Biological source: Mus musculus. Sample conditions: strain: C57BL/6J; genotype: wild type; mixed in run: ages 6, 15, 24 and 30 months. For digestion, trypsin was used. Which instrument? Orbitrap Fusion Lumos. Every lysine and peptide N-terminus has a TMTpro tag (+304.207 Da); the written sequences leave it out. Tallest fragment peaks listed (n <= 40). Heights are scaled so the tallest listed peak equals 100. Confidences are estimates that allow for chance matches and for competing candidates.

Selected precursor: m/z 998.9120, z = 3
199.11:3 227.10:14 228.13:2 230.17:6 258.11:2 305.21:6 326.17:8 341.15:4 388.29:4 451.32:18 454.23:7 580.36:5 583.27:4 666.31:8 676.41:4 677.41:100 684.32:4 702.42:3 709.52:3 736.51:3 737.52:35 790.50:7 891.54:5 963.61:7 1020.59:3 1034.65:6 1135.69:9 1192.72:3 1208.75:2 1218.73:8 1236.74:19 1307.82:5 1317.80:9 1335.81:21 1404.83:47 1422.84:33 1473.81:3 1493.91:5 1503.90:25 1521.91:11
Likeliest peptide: KPEATTVSVPEVQETIPEK (prob. 99%)
PTMs: only the fixed ones
Molecular formula: C115[13C]21H227N25[15N]6O42
Error: +1.2 ppm
Cleavages seen: 14 of 18
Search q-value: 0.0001
Order not fixed by the main ion series: P2-E3, P10-Q13
Marked peaks:
451.32	y1
580.36	y2
677.41	y3
790.50	y4
891.54	y5
1020.59	y6
1473.81	y10
737.52	b1
963.61	b3
1034.65	b4
1135.69	b5
1236.74	b6
1335.81	b7
1422.84	b8
1521.91	b9
1218.73	b6-H2O
1317.80	b7-H2O
1404.83	b8-H2O
1503.90	b9-H2O
709.52	a1
1208.75	a6
1307.82	a7
1493.91	a9
199.11	int(PE-CO)
227.10	int(PE)
228.13	int(VQ)
258.11	int(QE)
326.17	int(VPE)
454.23	int(PEVQ)
583.27	int(PEVQE)
684.32	int(PEVQET)
305.21	intact tag